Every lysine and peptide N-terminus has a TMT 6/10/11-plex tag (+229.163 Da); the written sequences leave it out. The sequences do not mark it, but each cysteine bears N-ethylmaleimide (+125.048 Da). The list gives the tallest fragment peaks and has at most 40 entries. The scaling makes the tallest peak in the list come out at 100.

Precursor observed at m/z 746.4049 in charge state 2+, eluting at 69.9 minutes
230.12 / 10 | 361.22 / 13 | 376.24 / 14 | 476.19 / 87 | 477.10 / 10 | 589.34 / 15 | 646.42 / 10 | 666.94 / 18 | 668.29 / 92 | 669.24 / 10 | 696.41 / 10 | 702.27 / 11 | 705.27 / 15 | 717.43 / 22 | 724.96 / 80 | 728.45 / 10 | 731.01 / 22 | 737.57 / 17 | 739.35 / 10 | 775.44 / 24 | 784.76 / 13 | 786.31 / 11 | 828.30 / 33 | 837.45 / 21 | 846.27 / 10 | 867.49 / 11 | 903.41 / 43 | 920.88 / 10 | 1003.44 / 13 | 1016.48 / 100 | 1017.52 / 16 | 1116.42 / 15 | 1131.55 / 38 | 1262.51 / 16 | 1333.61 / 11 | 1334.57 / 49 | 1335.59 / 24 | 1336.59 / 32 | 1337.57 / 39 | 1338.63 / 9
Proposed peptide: MDLGECLK - 99%
Modified residues: only the fixed ones
Formula: C59[13C]8H112N12[15N]2O19S2
Order taken from the database: none
Marked peaks: 361.22 (b1) | 376.24 (y1) | 476.19 (b2) | 477.10 (b2 13C) | 589.34 (b3) | 646.42 (b4) | 717.43 (y3) | 737.57 (precursor-H2O^2) | 775.44 (b5) | 846.27 (y4) | 903.41 (y5) | 1003.44 (b6) | 1016.48 (y6) | 1017.52 (y6 13C) | 1116.42 (b7) | 1131.55 (y7)

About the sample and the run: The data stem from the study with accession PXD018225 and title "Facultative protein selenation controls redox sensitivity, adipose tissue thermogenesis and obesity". The sample was obtained from Mus musculus. The proteins had been digested by trypsin. Measured on LTQ Orbitrap Velos (CID). Fragments were measured at unit resolution, so match them within 0.5 m/z.